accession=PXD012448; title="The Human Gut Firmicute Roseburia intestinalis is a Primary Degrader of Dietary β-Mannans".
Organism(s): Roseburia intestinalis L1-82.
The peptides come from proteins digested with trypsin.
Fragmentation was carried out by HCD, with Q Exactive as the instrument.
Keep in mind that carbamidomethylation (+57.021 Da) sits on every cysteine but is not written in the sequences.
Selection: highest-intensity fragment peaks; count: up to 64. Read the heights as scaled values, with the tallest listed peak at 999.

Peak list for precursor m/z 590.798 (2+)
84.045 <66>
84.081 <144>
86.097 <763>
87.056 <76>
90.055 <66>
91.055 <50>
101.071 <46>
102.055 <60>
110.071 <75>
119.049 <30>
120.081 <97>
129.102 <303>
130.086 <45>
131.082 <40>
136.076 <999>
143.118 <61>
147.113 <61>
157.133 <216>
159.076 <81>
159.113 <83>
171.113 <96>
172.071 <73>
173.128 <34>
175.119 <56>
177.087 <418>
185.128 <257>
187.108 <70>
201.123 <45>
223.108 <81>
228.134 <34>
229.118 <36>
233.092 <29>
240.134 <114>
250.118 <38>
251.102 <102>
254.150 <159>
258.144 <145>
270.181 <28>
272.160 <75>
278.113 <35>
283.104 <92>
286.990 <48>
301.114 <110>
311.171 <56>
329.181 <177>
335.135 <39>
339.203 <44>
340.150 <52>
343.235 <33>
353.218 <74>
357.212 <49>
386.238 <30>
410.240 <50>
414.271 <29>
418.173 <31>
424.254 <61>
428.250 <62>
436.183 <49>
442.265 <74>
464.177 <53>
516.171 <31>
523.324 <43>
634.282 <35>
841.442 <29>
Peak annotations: 90.06 (y1) | 177.09 (y2) | 340.15 (y3) | 185.13 (b2) | 272.16 (b3) | 442.27 (b5) | 841.44 (b9) | 159.08 (y2-H2O) | 436.18 (y4-H2O) | 254.15 (b3-H2O) | 353.22 (b4-H2O) | 424.25 (b5-H2O) | 523.32 (b6-H2O) | 157.13 (a2) | 414.27 (a5) | 143.12 (internal VA-CO) | 159.11 (internal SV-CO) | 171.11 (internal VA) | 172.07 (internal GN) | 187.11 (internal SV) | 201.12 (internal VE-CO) | 223.11 (internal YS-CO) | 229.12 (internal VE) | 233.09 (internal YS-H2O) | 240.13 (internal ASV-H2O) | 250.12 (internal NY-CO) | 251.10 (internal YS) | 258.14 (internal ASV) | 270.18 (internal VAV) | 278.11 (internal NY) | 283.10 (internal EGN-H2O) | 301.11 (internal EGN) | 329.18 (internal ASVA) | 335.14 (internal GNY) | 357.21 (internal SVAV) | 464.18 (internal EGNY) | 84.05 (imm(E-H2O)) | 86.10 (imm(L/I)) | 87.06 (imm(N)) | 102.06 (imm(E)) | 136.08 (imm(Y))
Match: IASVAVEGNYSA (0.99)
Chemical formula: C51H81N13O19
Calculated monoisotopic mass: 1179.5772 Da
Backbone bonds with an ion: 6 of 11
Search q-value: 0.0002
Protein's organism: Roseburia intestinalis
Precursor neutral mass: 1179.581 Da
Residues the ladder does not order: I1-A2, V4-A5, V6-N9